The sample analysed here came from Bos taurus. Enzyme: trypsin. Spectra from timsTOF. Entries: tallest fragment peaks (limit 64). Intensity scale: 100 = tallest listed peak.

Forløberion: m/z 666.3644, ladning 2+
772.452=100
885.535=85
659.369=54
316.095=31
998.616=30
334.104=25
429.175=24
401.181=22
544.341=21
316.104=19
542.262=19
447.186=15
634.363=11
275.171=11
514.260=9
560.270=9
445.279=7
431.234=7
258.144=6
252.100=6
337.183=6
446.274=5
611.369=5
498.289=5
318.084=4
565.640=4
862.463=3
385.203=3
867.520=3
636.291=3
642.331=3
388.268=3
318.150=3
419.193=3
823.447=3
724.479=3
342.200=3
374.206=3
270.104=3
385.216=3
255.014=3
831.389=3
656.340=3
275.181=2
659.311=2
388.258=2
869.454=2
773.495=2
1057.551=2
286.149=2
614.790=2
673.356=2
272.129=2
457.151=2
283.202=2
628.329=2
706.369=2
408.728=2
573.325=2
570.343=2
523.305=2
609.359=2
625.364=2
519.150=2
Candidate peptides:
- EGM[Oxidation]ILLDVGLQK, 0.99
Mods: oxidation on M3; Calculated monoisotopic mass: 1330.7166 Da; Protein: Protein FAM151A (FAM151A, F1N3E9); Protein positions: 365-376; Residues the ladder does not order: E1-G2, Q11-K12
Matched peaks:
772.452=100 [y7+]
885.535=85 [y8+]
659.369=54 [y6+]
316.095=31 [b3-H2O+]
998.616=30 [y9+]
334.104=25 [b3+]
429.175=24 [b4-H2O+]
401.181=22 [?]
544.341=21 [y5+]
316.104=19 [?]
542.262=19 [b5-H2O+]
447.186=15 [b4+]
634.363=11 [precursor-CH4SO++]
275.171=11 [y2+]
514.260=9 [?]
560.270=9 [b5+]
445.279=7 [y4+]
431.234=7 [?]
258.144=6 [y2-NH3+]
252.100=6 [?]
337.183=6 [?]
446.274=5 [?]
611.369=5 [?]
498.289=5 [?]
318.084=4 [?]
565.640=4 [?]
862.463=3 [?]
385.203=3 [LDVG internal]
867.520=3 [y8-H2O+]
636.291=3 [?]
642.331=3 [?]
388.268=3 [?]
318.150=3 [?]
419.193=3 [a4+]
823.447=3 [b8-CH4SO+]
724.479=3 [?]
342.200=3 [LLD internal]
374.206=3 [M[Oxidation]IL internal]
270.104=3 [b3-CH4SO+]
385.216=3 [?]
255.014=3 [?]
831.389=3 [?]
656.340=3 [?]
275.181=2 [?]
659.311=2 [?]
388.258=2 [y3+]
869.454=2 [?]
773.495=2 [?]
1057.551=2 [b10+]
286.149=2 [?]
614.790=2 [?]
673.356=2 [b6+]
272.129=2 [?]
457.151=2 [?]
283.202=2 [?]
628.329=2 [?]
706.369=2 [?]
408.728=2 [?]
573.325=2 [y10++]
570.343=2 [?]
523.305=2 [?]
609.359=2 [b6-CH4SO+]
625.364=2 [?]
519.150=2 [?]